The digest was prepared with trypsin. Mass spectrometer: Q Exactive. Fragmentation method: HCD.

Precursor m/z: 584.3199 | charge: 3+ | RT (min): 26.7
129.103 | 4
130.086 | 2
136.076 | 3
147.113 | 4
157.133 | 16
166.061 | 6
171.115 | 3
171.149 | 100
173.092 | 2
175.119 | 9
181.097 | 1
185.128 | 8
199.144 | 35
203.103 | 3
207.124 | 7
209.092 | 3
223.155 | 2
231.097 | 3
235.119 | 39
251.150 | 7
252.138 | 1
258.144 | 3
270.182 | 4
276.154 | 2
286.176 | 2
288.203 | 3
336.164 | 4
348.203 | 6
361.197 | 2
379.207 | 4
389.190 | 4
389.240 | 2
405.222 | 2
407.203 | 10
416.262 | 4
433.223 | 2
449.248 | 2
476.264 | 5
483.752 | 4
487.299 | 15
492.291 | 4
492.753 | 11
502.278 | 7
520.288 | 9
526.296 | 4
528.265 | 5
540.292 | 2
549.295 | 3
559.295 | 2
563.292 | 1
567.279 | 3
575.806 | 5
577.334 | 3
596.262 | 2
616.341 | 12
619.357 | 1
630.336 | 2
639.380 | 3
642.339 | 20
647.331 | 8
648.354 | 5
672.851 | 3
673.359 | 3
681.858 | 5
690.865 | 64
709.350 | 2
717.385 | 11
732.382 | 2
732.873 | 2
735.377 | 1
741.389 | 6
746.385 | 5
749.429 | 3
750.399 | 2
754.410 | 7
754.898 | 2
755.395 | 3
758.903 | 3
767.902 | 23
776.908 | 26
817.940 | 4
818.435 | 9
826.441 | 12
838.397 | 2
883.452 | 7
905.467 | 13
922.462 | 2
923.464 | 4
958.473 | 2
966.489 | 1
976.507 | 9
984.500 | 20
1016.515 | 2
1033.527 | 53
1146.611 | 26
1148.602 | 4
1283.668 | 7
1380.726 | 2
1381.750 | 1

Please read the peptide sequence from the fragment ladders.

Converting the precursor at m/z 584.3199 (3+) to neutral mass gives 1749.938 Da.

From the C-terminus, the y series, with water plus one proton (19.018) as its origin:
y1 175.119: +156.101 = R
y2 288.203: +113.084 = L/I
y3 416.262: +128.059 = Q
y4 487.299: +71.037 = A
y5 616.341: +129.042 = E
y6 717.385: +101.044 = T
y7 818.435: +101.050 = T
y8 905.467: +87.032 = S
y9 976.507: +71.040 = A
y10 1033.527: +57.020 = G
y11 1146.611: +113.084 = L/I
y12 1283.668: +137.057 = H
y13 1380.726: +97.058 = P
Between the last y ion and the whole peptide (MH+): 370.22 = a gap, left open

With a proton (1.007) as the starting point, the b ladder from the N-terminus reads:
b2 199.144: +198.137 = a gap consistent with V + V
b3 270.182: +71.038 = A

Given the precursor mass, the b ion at 270.182 and the y ion at 1380.726 break bonds that are 101.04 apart: T

These steps get as far as <gap 198.137>ATPHLGASTTEAQLR, leaving the gaps open. Each L may be isoleucine.

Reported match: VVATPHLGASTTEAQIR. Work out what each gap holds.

VV weighs 198.137, for the gap of 198.137.
Its calculated mass is 1749.937 Da, and the precursor gives 1749.938.

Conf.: very high, 99%
Fragment ions: a2 = 171.149; int(AT) = 173.092; y1 = 175.119; b2 = 199.144; int(TT) = 203.103; int(PH-CO) = 207.124; int(HL-CO) = 223.155; int(TE) = 231.097; int(PH) = 235.119; int(HL) = 251.150; b3 = 270.182; y2 = 288.203; int(TPH) = 336.164; int(PHL) = 348.203; int(HLGA) = 379.207; int(PHLG) = 405.222; int(ATPH) = 407.203; y3 = 416.262; int(TPHL) = 449.248; int(PHLGA) = 476.264; y4 = 487.299; int(PHLGAS) = 563.292; y5 = 616.341; y12^2 = 642.339; y13-H2O^2 = 681.858; y13^2 = 690.865; y6 = 717.385; b15^2 = 732.382; y14-NH3^2 = 732.873; y14^2 = 741.389; y15-H2O^2 = 767.902; y15^2 = 776.908; y7 = 818.435; y16^2 = 826.441; y8 = 905.467; y9 = 976.507; y10 = 1033.527; y11 = 1146.611; y12 = 1283.668; y13 = 1380.726
Probably co-isolated: ALTEDLHLEK, 2+, precursor 584.81. Ions: y1 = 147.113; b2 = 185.128; y2 = 276.154; b3 = 286.176; y3 = 389.240; y4 = 526.296; y5 = 639.380; y6 = 754.410; y7 = 883.452; y8 = 984.500